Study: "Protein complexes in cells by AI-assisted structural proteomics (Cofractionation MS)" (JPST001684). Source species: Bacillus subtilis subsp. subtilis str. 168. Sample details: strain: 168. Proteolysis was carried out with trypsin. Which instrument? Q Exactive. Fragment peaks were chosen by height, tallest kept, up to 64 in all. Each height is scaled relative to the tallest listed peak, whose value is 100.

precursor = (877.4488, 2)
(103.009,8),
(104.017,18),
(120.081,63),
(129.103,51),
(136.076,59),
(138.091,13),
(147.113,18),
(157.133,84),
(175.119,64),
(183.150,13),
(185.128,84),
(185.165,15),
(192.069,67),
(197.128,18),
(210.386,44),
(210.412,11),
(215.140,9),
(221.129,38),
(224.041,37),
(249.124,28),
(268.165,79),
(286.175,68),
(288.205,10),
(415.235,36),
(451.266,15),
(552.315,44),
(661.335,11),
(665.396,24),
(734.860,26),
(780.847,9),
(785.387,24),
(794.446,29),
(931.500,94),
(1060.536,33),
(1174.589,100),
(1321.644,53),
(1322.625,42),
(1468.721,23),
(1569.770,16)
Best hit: ALTFFNEHELTYLR, 99%
Molecular formula: C82H120N20O23; Calculated monoisotopic mass: 1752.8835 Da; Precursor mass error: -0.3 ppm; Backbone bonds with an ion: 12 of 13; Species: Bacillus subtilis
Interpreted peaks: {"imm(F)": 120.081, "imm(Y)": 136.076, "a2": 157.133, "y1": 175.119, "b2": 185.128, "int LT-H2O": 197.128, "int LT": 215.140, "int TF-CO": 221.129, "int TF": 249.124, "b3-H2O": 268.165, "b3": 286.175, "y2": 288.205, "b4-H2O": 415.235, "y3": 451.266, "y4": 552.315, "y10^2": 661.335, "y5": 665.396, "y11^2": 734.860, "y12^2": 785.387, "y6": 794.446, "y7": 931.500, "y8": 1060.536, "y9": 1174.589, "y10": 1321.644, "y11": 1468.721, "y12": 1569.770}